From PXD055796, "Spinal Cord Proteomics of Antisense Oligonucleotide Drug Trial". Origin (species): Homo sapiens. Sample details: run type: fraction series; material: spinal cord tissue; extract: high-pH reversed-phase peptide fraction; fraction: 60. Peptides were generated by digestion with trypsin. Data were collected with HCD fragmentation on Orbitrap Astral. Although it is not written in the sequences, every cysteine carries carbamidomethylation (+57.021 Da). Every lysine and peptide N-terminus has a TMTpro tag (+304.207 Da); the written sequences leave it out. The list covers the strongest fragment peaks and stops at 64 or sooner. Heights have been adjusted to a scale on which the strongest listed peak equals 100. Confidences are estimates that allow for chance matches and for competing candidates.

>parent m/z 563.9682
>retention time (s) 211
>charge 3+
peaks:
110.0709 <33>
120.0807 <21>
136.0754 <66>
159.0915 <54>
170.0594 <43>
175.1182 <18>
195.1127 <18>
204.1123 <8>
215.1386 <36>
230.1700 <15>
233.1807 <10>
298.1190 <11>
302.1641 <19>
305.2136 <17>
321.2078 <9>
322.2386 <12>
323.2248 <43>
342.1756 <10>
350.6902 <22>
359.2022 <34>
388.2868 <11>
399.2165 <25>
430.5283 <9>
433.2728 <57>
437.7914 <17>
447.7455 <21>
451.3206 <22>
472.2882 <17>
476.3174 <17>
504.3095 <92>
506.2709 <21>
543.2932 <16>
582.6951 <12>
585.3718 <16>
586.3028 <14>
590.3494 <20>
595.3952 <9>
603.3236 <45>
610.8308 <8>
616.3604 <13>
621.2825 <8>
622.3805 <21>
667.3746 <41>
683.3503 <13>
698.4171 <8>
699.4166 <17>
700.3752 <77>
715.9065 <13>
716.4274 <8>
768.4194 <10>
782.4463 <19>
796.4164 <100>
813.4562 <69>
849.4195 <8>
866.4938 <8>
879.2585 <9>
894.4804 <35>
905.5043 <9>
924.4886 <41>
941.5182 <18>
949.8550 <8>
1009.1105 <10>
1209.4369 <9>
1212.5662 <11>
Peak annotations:
imm Y	136.0754
y1	175.1182
int(PP)	195.1127
y5²⁺	302.1641
intact tag	305.2136
y6-NH3²⁺	342.1756
y6²⁺	350.6902
y7²⁺	399.2165
b1	433.2728
y8²⁺	447.7455
a2	476.3174
b2	504.3095
y4	506.2709
y5-NH3	586.3028
y5	603.3236
b3	667.3746
y6-NH3	683.3503
y6	700.3752
a4	768.4194
b4	796.4164
y8	894.4804
Sequences that fit: {"QAYEPPPPPAYR": 0.99}
Modifications: only the fixed ones
Matched intensity: 48%
Bonds covered: 9 of 11
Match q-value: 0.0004
Source protein: Thyroid receptor-interacting protein 6 (TRIP6, Q15654)
Residues: 121-132